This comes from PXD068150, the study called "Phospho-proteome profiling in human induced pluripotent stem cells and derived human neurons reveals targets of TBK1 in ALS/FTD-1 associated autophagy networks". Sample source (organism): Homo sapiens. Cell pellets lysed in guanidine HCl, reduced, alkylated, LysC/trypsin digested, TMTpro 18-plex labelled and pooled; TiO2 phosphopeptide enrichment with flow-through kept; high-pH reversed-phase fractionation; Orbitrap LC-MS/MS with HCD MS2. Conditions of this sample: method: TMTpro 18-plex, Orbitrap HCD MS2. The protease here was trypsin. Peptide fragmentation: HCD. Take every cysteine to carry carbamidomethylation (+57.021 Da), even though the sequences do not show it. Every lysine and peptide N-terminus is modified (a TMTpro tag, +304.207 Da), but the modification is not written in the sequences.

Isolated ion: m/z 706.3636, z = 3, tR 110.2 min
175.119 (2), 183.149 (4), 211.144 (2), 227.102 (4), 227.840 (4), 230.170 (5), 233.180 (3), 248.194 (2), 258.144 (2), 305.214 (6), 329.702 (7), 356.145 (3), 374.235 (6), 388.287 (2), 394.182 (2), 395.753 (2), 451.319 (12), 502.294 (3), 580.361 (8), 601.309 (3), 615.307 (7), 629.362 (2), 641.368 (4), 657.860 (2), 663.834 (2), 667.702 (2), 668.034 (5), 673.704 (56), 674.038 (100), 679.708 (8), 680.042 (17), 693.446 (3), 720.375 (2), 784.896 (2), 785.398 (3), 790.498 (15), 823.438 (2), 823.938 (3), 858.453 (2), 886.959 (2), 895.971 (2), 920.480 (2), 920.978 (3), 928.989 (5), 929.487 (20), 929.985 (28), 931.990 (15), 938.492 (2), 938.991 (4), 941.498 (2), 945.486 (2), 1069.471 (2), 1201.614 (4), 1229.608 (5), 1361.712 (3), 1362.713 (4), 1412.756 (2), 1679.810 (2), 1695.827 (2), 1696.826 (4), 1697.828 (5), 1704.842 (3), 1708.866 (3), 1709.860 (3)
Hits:
1) S[Phospho]QRPEESEPLEK - 0.99
Modifications: phosphorylation on S1
Precursor mass error: -0.4 ppm
Protein match: 5'-nucleotidase domain-containing protein 1 (NT5DC1, Q5TFE4)
Protein positions: 345-356
Measured neutral mass: 2116.069 Da
Ion assignments: 451.32 is y1+ | 580.36 is y2+ | 693.45 is y3+ | 790.50 is y4+ | 395.75 is y4++ | 1361.71 is y9+ | 823.44 is y11++ | 502.29 is b2-H3PO4+ | 329.70 is b3-H3PO4++ | 1229.61 is b8-H3PO4+ | 615.31 is b8-H3PO4++ | 663.83 is b9-H3PO4++ | 720.38 is b10-H3PO4++ | 784.90 is b11-H3PO4++ | 673.70 is precursor-H3PO4+++ | 356.15 is internal PEE | 305.21 is intact tag | 674.04 is precursor-H3PO4+++ 13C | 785.40 is b11-H3PO4++ 13C | 823.94 is y11++ 13C | 1362.71 is y9+ 13C